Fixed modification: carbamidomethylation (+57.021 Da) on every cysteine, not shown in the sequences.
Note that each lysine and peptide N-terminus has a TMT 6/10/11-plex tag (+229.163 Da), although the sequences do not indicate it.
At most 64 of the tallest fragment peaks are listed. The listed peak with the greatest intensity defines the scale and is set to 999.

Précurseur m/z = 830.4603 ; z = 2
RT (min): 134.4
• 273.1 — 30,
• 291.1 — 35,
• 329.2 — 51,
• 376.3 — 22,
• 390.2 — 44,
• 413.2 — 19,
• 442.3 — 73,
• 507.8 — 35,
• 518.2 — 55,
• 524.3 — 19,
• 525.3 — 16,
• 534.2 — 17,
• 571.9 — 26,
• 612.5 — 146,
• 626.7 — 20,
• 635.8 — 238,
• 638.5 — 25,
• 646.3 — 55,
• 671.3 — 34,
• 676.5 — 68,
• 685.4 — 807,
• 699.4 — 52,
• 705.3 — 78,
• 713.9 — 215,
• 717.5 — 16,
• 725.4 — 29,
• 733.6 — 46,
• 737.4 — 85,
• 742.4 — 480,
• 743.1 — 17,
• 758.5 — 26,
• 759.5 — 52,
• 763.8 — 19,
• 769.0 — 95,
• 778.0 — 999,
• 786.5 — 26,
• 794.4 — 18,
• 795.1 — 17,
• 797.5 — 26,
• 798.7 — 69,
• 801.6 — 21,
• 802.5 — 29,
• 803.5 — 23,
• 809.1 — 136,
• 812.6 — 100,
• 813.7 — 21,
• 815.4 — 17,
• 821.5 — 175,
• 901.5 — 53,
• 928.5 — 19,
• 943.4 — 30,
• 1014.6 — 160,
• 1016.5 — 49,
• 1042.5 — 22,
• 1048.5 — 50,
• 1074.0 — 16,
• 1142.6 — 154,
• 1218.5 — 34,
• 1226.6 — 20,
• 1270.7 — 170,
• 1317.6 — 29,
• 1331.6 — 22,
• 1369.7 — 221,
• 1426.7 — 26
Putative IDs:
#1 VIGLSSDLQQVGGAS - 99%
PTMs: only the fixed ones | Elemental formula: C68[13C]4H123N18[15N]O25 | Explained intensity: 38% | Bond coverage: 11 of 14 | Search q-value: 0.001 | From protein: Eukaryotic translation initiation factor 3 subunit F (EIF3F, O00303) | Order not shown by the fragments: G3-L4, G13-S15
Identified fragments:
• 273.1 — 30 (y4-H2O),
• 291.1 — 35 (y4),
• 329.2 — 51 (b1),
• 376.3 — 22 (?),
• 390.2 — 44 (y5),
• 413.2 — 19 (?),
• 442.3 — 73 (b2),
• 507.8 — 35 (?),
• 518.2 — 55 (y6),
• 524.3 — 19 (?),
• 525.3 — 16 (?),
• 534.2 — 17 (?),
• 571.9 — 26 (?),
• 612.5 — 146 (b4),
• 626.7 — 20 (?),
• 635.8 — 238 (?),
• 638.5 — 25 (?),
• 646.3 — 55 (y7),
• 671.3 — 34 (?),
• 676.5 — 68 (?),
• 685.4 — 807 (?),
• 699.4 — 52 (b5),
• 705.3 — 78 (?),
• 713.9 — 215 (?),
• 717.5 — 16 (?),
• 725.4 — 29 (?),
• 733.6 — 46 (?),
• 737.4 — 85 (?),
• 742.4 — 480 (y8-NH3),
• 743.1 — 17 (?),
• 758.5 — 26 (a6),
• 759.5 — 52 (y8),
• 763.8 — 19 (?),
• 769.0 — 95 (?),
• 778.0 — 999 (?),
• 786.5 — 26 (b6),
• 794.4 — 18 (?),
• 795.1 — 17 (?),
• 797.5 — 26 (?),
• 798.7 — 69 (?),
• 801.6 — 21 (?),
• 802.5 — 29 (?),
• 803.5 — 23 (?),
• 809.1 — 136 (?),
• 812.6 — 100 (?),
• 813.7 — 21 (?),
• 815.4 — 17 (?),
• 821.5 — 175 (precursor-H2O 2+),
• 901.5 — 53 (b7),
• 928.5 — 19 (?),
• 943.4 — 30 (y10-H2O),
• 1014.6 — 160 (b8),
• 1016.5 — 49 (?),
• 1042.5 — 22 (?),
• 1048.5 — 50 (y11),
• 1074.0 — 16 (?),
• 1142.6 — 154 (b9),
• 1218.5 — 34 (y13),
• 1226.6 — 20 (?),
• 1270.7 — 170 (b10),
• 1317.6 — 29 (?),
• 1331.6 — 22 (y14),
• 1369.7 — 221 (b11),
• 1426.7 — 26 (b12)

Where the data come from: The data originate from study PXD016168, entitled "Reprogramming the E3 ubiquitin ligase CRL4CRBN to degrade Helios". In terms of species, the sample is from Homo sapiens. Sample details: run type: fraction series; strain: Jurkat; material: cells; health: T-cell acute lymphoblastic leukemia cell line; time: 4 hours; tmt channels: vehicle (DMSO) x3, ALV1 1 µM, ALV2 1 µM; fraction: 3. Proteins were digested with trypsin. Precursors were fragmented using CID; instrument: Orbitrap Fusion Lumos. The fragment scans are low resolution (about ±0.5 m/z).